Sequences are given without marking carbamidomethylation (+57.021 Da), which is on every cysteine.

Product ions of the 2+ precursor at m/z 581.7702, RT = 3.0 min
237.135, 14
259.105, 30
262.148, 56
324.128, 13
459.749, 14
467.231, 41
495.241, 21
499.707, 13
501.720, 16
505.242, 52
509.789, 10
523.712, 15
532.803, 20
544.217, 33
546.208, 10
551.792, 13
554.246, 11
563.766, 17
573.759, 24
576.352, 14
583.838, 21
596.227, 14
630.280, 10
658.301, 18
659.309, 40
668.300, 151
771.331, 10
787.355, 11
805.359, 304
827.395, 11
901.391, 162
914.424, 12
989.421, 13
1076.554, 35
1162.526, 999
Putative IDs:
- SGNVHYQDSR 0.99
Formula: C47H71N17O18
Calculated monoisotopic mass: 1161.5163 Da
Precursor mass error: +8.2 ppm
Matched intensity: 82%
Cleavages seen: 5 of 9
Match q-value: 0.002
Peptide ends: one end was not made by the enzyme
Order not shown by the fragments: S1-N3, Q7-D8, S9-R10
Identified fragments: 262.148 = y2, 505.242 = y4, 668.300 = y5, 805.359 = y6, 259.105 = b3, 495.241 = b5, 658.301 = b6, 901.391 = b8, 787.355 = y6-H2O, 1162.526 = precursor, 544.217 = internal HYQD

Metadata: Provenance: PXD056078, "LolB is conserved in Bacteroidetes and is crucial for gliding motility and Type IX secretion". The biological source of the sample is Flavobacterium johnsoniae. Protease used: trypsin. Tandem mass spectra were obtained on timsTOF Pro.